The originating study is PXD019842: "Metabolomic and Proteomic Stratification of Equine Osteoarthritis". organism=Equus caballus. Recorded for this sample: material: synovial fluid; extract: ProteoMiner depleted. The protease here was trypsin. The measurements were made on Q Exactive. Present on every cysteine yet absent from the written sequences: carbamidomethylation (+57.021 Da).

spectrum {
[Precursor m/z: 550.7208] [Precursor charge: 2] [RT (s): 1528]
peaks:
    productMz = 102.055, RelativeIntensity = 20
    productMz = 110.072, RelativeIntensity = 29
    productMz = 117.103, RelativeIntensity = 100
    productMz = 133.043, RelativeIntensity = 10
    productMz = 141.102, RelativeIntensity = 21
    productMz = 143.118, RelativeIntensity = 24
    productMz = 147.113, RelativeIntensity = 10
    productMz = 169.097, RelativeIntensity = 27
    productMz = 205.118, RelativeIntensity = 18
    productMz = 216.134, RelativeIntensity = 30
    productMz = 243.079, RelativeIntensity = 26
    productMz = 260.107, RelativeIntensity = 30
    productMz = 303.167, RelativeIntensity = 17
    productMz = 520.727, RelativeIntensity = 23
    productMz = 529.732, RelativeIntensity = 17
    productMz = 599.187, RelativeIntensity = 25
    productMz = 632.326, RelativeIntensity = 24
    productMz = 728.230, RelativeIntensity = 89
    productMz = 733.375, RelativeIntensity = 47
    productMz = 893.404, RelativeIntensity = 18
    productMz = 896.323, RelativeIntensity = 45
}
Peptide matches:
1. HGEDCEPAVS, leaning, 80%
Explained peaks: 102.055 Imm-E; 110.072 Imm-H; 133.043 Imm-C(cam); 205.118 y2; 599.187 b5; 728.230 b6; 896.323 b8